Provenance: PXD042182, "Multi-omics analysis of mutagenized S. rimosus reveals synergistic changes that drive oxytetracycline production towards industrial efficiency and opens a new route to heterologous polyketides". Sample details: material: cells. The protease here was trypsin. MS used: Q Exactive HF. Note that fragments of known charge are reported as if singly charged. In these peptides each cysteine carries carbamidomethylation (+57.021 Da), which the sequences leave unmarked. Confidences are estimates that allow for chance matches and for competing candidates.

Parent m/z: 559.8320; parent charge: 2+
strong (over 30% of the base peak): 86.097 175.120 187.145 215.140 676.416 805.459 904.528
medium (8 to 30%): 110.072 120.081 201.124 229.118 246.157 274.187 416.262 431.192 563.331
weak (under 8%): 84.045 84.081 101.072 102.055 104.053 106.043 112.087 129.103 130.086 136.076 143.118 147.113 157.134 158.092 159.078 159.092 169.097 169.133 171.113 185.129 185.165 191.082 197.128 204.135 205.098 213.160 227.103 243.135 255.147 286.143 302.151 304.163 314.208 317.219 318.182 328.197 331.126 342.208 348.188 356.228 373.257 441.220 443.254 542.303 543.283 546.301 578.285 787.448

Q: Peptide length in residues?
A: Number of residues: 10.

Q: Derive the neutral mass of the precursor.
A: That works out to 1117.649 Da: (m/z − 1.00728) × 2.

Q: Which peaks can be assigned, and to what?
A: 187.145 is a2, 904.528 is y8, 215.140 is b2, 805.459 is y7, 86.097 is immonium L/I, 175.120 is y1, 676.416 is y6, 563.331 is y5, 120.081 is immonium F, 416.262 is y4, 246.157 is y2, 229.118 is int(VE), 201.124 is int(VE-CO), 143.118 is int(GL-CO), 171.113 is int(GL), 102.055 is immonium E, 112.087 is immonium R-NH3, 84.045 is immonium E-H2O, 314.208 is b3, 243.135 is int(EL), 185.129 is int(LA), 158.092 is y1-NH3, 213.160 is int(LV), 205.098 is int(FG), 787.448 is y7-H2O, 443.254 is b4, 546.301 is y5-NH3, 197.128 is b2-H2O, 185.165 is int(LV-CO), 318.182 is int(LFG), 157.134 is int(LA-CO)

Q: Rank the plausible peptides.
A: TLVELFGLAR - almost certain, 99%